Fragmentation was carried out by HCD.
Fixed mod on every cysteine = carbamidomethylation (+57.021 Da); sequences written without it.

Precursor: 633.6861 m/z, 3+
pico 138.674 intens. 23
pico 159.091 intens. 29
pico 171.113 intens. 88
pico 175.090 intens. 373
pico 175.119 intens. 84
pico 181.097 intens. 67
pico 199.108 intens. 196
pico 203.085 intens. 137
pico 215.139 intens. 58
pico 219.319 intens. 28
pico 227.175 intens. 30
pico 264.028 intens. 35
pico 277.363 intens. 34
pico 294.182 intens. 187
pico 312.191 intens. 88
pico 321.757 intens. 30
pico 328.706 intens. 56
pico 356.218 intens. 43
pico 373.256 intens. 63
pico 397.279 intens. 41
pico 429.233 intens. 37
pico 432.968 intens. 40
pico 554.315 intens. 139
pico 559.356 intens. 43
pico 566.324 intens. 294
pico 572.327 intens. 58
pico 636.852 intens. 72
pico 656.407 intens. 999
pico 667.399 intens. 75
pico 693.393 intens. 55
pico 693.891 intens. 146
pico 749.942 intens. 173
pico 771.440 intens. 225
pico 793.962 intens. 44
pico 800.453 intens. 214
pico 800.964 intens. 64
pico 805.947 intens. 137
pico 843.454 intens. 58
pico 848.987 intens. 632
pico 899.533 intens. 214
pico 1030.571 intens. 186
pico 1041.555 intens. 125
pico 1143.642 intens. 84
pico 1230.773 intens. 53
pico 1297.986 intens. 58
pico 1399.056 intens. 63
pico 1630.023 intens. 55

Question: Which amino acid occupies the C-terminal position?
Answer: Arginine, i.e. R.

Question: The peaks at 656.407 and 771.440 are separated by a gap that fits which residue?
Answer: The step is 115.033; aspartate (D) has residue mass 115.027 and matches it.

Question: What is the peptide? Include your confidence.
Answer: AMPTLIELMKDPSVVVR (prob. 99%)

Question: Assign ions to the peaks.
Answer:
m/z 175.119: y1 +R
m/z 373.256: y3 +VV
m/z 559.356: y5 +SV
m/z 656.407: y6 +P
m/z 328.706: y6^2
m/z 771.440: y7 +D
m/z 899.533: y8 +K
m/z 1030.571: y9 +M
m/z 572.327: y10^2 +L
m/z 636.852: y11^2 +E
m/z 693.393: y12^2 +I
m/z 749.942: y13^2 +L
m/z 800.453: y14^2 +T
m/z 848.987: y15^2 +P
m/z 566.324: y15^3
m/z 203.085: b2 +AM
m/z 175.090: a2
m/z 171.113: int(PT-CO)
m/z 181.097: int(PT-H2O)
m/z 199.108: int(PT)
m/z 215.139: int(TL)
m/z 227.175: int(LI)
m/z 294.182: int(PTL-H2O)
m/z 312.191: int(PTL)
m/z 356.218: int(LIE)
m/z 554.315: int(PTLIE)
m/z 667.399: int(PTLIEL)